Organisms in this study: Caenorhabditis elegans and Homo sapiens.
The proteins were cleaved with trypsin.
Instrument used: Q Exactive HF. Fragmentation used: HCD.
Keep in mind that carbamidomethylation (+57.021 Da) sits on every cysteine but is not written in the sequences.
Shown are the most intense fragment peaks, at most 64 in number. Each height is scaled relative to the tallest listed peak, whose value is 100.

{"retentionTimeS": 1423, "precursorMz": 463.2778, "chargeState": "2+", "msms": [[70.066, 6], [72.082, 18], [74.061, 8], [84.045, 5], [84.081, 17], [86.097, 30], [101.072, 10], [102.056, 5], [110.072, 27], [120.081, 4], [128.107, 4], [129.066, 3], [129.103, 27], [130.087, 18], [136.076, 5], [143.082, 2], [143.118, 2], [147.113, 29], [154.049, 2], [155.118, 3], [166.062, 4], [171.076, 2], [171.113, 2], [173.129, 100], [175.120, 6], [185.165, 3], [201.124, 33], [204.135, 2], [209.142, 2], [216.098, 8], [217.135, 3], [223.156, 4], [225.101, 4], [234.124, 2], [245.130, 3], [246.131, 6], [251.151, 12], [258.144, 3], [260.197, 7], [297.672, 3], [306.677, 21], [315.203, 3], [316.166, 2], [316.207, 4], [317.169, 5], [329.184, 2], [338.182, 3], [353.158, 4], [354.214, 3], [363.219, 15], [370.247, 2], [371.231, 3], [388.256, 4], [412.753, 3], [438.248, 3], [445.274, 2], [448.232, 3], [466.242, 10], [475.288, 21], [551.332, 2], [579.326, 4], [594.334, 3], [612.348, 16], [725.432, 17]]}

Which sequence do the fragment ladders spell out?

Precursor: m/z 463.2778; charge: 2+; neutral mass: 924.541 Da.

y series, read from the C-terminus, beginning at water plus a proton (19.018):
y1 147.113: +128.095 = K
y2 260.197: +113.084 = L/I
y3 388.256: +128.059 = Q
y4 475.288: +87.032 = S
y5 612.348: +137.060 = H
y6 725.432: +113.084 = L/I
Taking the last y ion from MH+ leaves 200.12 = a gap that may be L/I + S, or T + V (this step gives no order)

What the steps support is <200.12>LHSQLK; they leave the rest open. L = Leu or Ile.

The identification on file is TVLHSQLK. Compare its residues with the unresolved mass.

The gap of 200.12 is TV, calculated 200.116.
The whole peptide comes to 924.539 Da, against 924.541 measured.

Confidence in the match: firm, 99%
Peak annotations: 147.113 = y1+, 260.197 = y2+, 388.256 = y3+, 475.288 = y4+, 612.348 = y5+, 306.677 = y5++, 725.432 = y6+, 363.219 = y6++, 412.753 = y7++, 201.124 = b2+, 129.103 = y1-H2O+, 130.087 = y1-NH3+, 370.247 = y3-H2O+, 371.231 = y3-NH3+, 594.334 = y5-H2O+, 297.672 = y5-H2O++, 354.214 = y6-H2O++, 217.135 = b4-H2O++, 74.061 = a1+, 173.129 = a2+, 216.098 = SQ internal, 223.156 = LH-CO internal, 225.101 = HS internal, 251.151 = LH internal, 329.184 = SQL internal, 338.182 = LHS internal, 353.158 = HSQ internal, 466.242 = LHSQ internal, 72.082 = immonium V, 84.045 = immonium Q-NH3, 84.081 = immonium K-NH3, 86.097 = immonium L/I, 101.072 = immonium Q, 110.072 = immonium H